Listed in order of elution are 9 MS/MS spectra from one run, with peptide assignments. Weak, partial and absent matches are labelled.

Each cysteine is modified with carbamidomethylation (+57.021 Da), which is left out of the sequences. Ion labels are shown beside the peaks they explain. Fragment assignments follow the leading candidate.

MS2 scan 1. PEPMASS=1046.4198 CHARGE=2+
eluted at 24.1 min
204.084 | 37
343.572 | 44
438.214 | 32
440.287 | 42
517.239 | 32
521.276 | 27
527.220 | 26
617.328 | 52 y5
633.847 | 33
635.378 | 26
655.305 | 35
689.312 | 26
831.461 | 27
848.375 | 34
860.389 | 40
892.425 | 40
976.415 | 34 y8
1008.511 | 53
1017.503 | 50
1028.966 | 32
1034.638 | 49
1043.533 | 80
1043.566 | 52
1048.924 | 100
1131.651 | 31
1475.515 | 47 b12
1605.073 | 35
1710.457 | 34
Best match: NQENRDEDDDEDALEER
Assignment confidence: 0.60

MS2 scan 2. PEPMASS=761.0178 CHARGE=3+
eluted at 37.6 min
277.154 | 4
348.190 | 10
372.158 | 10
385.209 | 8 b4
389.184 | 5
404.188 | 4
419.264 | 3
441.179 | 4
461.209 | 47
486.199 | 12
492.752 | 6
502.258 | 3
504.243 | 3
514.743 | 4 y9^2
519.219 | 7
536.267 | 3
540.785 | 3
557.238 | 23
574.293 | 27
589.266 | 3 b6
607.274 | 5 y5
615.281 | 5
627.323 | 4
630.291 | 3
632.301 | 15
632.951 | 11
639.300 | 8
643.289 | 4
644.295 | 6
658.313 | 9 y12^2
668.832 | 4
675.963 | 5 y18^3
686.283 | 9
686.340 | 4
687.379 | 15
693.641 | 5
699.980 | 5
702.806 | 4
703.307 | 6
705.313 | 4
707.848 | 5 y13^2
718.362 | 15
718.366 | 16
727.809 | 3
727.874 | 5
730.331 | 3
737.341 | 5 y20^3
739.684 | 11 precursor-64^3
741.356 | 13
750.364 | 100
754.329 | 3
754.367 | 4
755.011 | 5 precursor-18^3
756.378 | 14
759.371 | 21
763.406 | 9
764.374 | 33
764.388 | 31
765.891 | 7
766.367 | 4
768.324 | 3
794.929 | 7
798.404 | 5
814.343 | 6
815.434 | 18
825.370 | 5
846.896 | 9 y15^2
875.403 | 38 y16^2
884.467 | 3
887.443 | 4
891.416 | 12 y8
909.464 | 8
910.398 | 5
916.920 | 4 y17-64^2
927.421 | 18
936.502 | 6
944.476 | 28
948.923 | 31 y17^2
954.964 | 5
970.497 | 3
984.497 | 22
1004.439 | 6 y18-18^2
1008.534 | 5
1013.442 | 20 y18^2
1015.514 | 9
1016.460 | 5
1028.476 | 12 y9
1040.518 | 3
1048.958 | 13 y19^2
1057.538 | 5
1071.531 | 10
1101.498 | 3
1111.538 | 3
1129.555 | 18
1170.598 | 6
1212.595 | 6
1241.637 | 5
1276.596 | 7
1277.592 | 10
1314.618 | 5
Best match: ALAEM(+15.99)GYDVTSVHGNLTESDR
Assignment confidence: 0.99
Mods: oxidation on M5 | Intensity explained: 20% | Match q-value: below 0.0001

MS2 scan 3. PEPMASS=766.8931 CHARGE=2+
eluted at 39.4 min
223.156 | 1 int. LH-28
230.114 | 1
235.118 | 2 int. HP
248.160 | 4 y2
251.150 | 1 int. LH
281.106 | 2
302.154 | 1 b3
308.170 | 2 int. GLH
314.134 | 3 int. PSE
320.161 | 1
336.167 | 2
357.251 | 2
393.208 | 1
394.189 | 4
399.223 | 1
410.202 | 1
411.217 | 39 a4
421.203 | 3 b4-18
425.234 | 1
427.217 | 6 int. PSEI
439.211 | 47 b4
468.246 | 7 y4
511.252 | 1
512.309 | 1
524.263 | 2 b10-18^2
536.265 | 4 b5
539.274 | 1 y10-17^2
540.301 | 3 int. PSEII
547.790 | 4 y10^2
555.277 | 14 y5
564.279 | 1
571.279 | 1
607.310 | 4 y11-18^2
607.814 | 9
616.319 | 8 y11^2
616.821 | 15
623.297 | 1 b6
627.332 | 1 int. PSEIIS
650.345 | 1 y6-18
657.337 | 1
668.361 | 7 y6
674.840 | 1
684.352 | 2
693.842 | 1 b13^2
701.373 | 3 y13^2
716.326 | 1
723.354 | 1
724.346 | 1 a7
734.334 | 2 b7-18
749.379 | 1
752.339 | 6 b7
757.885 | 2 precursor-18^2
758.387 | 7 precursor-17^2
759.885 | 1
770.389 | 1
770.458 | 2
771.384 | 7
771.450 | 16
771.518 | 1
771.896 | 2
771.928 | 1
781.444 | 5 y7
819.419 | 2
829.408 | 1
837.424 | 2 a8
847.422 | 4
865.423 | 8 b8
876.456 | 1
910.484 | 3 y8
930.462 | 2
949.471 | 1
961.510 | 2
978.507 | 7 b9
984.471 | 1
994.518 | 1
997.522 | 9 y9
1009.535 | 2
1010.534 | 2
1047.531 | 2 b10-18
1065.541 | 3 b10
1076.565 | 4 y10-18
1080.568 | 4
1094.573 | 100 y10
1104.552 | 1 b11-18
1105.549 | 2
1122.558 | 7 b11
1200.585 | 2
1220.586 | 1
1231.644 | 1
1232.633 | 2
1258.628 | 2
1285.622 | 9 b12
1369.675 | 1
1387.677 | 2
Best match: MGLHPSEIISGYTK
Assignment confidence: 0.99
Mods: none | Intensity explained: 74% | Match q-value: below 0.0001

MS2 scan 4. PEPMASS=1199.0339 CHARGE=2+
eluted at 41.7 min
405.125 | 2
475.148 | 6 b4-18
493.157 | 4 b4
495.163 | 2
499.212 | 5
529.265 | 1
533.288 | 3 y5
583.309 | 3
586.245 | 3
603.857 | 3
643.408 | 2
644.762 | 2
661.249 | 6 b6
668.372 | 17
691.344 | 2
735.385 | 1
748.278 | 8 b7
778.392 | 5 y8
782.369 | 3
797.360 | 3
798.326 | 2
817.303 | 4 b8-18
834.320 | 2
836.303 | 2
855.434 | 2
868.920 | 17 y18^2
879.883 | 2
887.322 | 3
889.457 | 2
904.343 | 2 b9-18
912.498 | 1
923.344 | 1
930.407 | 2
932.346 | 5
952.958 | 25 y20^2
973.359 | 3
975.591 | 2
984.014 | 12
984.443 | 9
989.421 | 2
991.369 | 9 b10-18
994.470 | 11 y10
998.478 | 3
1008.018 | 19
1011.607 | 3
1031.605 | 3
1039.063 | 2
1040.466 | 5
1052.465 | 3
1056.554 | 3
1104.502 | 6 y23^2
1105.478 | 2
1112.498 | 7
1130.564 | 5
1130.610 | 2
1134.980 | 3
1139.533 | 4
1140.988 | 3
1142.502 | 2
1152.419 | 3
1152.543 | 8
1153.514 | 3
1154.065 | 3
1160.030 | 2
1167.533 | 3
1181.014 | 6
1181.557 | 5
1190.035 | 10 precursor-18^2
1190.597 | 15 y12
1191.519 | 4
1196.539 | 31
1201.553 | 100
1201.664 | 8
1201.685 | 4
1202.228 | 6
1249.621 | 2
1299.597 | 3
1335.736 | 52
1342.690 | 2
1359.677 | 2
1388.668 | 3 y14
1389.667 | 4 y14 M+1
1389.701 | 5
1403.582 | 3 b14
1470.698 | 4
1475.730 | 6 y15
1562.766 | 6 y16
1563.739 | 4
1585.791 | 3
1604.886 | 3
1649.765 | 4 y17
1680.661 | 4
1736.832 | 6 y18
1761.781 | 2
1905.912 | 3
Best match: (+42.01)-M(+15.99)ESSPASSSSPTPVTDSSADSLAK
Assignment confidence: 0.90
Mods: acetylation on the N-terminus and oxidation on M1 | Intensity explained: 26% | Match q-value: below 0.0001

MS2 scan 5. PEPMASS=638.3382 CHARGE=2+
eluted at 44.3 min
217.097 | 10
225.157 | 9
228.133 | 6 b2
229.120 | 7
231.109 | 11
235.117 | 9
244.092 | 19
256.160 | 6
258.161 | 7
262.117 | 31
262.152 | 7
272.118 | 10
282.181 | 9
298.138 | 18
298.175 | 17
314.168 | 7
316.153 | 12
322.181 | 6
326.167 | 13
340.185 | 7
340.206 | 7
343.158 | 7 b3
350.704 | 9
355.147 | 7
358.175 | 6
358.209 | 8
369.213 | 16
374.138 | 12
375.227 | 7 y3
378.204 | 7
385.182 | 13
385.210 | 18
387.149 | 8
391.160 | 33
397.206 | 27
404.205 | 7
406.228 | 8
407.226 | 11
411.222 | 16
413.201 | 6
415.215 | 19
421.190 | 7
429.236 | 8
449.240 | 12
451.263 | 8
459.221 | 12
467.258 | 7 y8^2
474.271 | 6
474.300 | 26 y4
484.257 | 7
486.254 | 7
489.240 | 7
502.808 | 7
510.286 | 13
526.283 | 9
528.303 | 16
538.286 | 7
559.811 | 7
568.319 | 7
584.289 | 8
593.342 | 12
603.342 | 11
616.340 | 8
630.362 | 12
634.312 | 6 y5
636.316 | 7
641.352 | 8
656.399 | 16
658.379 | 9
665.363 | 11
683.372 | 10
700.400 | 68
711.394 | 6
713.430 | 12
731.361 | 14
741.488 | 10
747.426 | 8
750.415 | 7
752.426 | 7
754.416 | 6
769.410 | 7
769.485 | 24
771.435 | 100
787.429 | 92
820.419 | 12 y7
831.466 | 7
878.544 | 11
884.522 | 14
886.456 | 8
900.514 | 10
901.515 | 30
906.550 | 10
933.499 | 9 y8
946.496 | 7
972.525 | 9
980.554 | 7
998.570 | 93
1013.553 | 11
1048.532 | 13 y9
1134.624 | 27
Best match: NIDLSVCVVEK
Assignment confidence: 0.90
Mods: only the fixed ones | Intensity explained: 7% | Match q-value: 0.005

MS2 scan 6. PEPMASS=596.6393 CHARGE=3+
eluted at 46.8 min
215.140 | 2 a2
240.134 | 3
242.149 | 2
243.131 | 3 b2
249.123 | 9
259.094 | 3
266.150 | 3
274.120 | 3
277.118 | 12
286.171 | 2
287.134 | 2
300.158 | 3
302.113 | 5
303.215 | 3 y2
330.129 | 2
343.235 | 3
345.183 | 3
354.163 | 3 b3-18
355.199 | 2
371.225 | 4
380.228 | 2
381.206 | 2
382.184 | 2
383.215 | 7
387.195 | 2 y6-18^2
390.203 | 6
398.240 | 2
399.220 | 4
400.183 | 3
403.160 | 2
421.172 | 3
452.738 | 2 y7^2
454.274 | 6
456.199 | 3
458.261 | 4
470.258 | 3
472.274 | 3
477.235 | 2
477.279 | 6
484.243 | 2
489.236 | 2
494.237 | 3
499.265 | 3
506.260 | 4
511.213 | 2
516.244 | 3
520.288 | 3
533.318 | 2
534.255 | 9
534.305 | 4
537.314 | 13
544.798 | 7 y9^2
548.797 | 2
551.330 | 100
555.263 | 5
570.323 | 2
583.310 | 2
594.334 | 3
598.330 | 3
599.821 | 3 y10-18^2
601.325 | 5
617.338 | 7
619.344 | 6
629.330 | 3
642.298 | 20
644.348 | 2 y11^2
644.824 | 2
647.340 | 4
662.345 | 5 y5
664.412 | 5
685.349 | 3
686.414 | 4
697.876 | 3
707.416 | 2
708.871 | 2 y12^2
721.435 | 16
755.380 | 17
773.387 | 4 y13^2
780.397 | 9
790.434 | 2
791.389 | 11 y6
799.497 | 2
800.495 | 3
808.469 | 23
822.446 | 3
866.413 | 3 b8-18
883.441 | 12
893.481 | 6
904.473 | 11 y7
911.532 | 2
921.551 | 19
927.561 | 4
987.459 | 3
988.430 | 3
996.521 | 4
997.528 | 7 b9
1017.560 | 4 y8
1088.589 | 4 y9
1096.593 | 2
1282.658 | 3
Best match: ELEEAQALLEETEKR
Assignment confidence: 0.90
Mods: none | Intensity explained: 14% | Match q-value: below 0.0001

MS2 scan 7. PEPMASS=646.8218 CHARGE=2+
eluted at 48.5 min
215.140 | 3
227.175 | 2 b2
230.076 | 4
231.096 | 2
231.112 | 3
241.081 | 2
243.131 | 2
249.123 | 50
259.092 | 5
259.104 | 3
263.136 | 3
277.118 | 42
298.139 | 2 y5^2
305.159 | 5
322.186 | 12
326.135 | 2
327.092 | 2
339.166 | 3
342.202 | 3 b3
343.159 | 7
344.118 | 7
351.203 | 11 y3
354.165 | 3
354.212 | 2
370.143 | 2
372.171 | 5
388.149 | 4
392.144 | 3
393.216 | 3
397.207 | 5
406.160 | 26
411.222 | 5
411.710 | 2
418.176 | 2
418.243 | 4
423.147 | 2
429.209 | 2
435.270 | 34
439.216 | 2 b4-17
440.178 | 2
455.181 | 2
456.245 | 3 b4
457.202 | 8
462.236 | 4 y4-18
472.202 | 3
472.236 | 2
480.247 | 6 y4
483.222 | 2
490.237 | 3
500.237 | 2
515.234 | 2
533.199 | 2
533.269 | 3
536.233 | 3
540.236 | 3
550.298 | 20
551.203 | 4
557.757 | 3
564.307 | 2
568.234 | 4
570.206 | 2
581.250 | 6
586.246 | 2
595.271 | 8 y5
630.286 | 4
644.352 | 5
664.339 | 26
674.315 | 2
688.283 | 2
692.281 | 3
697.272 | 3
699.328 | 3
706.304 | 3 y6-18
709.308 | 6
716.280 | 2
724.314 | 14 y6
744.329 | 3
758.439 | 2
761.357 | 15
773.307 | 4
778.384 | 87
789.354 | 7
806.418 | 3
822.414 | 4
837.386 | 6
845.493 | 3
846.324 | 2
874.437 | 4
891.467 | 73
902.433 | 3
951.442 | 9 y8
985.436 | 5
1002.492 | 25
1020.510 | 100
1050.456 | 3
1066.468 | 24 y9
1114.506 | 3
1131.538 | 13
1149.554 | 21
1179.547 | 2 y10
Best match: LIDNLEDEFGK
Assignment confidence: 0.90
Mods: none | Intensity explained: 11% | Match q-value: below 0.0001

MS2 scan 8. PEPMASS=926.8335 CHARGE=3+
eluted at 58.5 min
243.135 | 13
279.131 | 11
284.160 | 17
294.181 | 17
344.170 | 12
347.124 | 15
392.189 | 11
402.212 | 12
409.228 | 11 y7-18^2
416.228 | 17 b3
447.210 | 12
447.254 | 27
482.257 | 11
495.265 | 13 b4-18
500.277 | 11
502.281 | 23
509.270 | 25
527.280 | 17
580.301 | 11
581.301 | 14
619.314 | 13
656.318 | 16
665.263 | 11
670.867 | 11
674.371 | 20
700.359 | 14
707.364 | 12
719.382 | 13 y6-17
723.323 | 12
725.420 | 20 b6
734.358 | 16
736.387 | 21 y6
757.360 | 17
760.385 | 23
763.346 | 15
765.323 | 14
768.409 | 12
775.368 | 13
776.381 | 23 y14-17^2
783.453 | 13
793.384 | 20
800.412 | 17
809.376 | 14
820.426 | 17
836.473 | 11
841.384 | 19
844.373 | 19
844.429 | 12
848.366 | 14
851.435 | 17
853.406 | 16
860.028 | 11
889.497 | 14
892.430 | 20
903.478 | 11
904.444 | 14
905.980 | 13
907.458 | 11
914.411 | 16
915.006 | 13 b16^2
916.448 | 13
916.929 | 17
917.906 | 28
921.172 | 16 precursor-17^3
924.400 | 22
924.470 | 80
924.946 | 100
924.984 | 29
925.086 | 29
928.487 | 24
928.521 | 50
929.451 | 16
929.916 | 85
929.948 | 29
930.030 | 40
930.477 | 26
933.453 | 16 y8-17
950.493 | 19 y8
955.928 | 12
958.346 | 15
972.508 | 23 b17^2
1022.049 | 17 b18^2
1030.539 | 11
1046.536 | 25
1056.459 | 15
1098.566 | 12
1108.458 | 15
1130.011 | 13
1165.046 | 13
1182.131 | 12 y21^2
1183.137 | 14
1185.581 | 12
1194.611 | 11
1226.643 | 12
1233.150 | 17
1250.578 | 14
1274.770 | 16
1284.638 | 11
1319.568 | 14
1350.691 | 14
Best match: KWTPIVYPKPDGVLSFDVPTSLYR
Assignment confidence: 0.60

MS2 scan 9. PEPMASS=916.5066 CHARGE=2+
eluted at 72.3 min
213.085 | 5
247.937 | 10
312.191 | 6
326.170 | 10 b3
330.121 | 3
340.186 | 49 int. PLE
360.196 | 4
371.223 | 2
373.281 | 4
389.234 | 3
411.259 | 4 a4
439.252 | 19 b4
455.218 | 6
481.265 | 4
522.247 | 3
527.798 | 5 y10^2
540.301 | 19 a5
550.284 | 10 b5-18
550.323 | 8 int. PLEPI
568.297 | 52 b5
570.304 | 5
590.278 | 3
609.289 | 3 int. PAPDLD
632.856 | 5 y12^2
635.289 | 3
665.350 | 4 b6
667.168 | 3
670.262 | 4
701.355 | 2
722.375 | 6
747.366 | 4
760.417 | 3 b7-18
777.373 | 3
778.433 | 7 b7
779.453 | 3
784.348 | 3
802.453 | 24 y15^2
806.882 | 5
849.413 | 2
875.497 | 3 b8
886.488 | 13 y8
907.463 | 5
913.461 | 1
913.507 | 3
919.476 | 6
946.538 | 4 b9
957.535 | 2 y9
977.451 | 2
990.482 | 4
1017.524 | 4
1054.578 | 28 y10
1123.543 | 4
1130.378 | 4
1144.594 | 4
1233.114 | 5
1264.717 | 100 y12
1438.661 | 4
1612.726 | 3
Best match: DLPLEPIPAPDLDSIVK
Assignment confidence: 0.99
Mods: none | Intensity explained: 72% | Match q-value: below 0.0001

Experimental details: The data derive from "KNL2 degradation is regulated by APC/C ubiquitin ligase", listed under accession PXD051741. Sample origin: Arabidopsis thaliana. Experimental condition: extract: IgG bead affinity purification, in-gel tryptic digest. Digest: trypsin. Instrument of acquisition: maXis.